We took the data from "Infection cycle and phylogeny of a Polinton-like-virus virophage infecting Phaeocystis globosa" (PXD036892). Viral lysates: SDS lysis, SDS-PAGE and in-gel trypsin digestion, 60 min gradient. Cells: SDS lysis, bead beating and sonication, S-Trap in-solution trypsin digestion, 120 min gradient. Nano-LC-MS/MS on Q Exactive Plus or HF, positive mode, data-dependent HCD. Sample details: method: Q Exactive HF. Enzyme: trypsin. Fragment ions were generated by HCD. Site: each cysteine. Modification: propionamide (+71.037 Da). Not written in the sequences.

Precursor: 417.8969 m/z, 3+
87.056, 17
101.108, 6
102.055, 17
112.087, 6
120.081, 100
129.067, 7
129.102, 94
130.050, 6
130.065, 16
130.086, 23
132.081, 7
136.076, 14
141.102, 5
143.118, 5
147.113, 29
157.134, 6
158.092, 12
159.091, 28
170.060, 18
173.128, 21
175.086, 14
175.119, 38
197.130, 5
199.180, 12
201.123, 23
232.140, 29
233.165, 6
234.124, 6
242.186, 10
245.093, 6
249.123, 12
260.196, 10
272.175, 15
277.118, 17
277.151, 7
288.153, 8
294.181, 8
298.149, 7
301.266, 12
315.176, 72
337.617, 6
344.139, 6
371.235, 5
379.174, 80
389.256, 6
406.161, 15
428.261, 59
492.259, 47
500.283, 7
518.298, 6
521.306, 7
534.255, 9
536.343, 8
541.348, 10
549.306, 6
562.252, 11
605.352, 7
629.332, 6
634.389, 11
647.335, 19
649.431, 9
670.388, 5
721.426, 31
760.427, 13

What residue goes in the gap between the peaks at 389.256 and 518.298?
A gap of 129.042 fits glutamate (E), residue mass 129.043.

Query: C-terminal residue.
It is arginine (R).

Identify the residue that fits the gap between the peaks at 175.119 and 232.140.
The gap is 57.021, which matches glycine (G), residue mass 57.021.

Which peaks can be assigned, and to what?
175.119 [y(1)], 232.140 [y(2)], 379.174 [y(3)], 492.259 [y(4)], 605.352 [y(5)], 242.186 [b(2)], 389.256 [b(3)], 518.298 [b(4)], 647.335 [b(5)], 760.427 [b(6)], 158.092 [y(1)-NH3], 315.176 [y(3)-CH4SO], 428.261 [y(4)-CH4SO], 541.348 [y(5)-CH4SO], 670.388 [y(6)-CH4SO], 500.283 [b(4)-H2O], 629.332 [b(5)-H2O], 406.161 [internal FEE], 534.255 [internal KFEE], 101.108 [K immonium], 102.055 [E immonium], 112.087 [R-NH3 immonium], 120.081 [F immonium]

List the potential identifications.
1. LKFEELLM[Oxidation]GR	98%

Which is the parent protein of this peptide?
Acyl-coenzyme A dehydrogenase (PANT1444_LOCUS19596, A0A7S0I251, Phaeocystis antarctica), residues 448 to 457.

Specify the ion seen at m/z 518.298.
m/z 518.298 is identified as b(4), representing the first 4 residues (LKFE), charge 1+.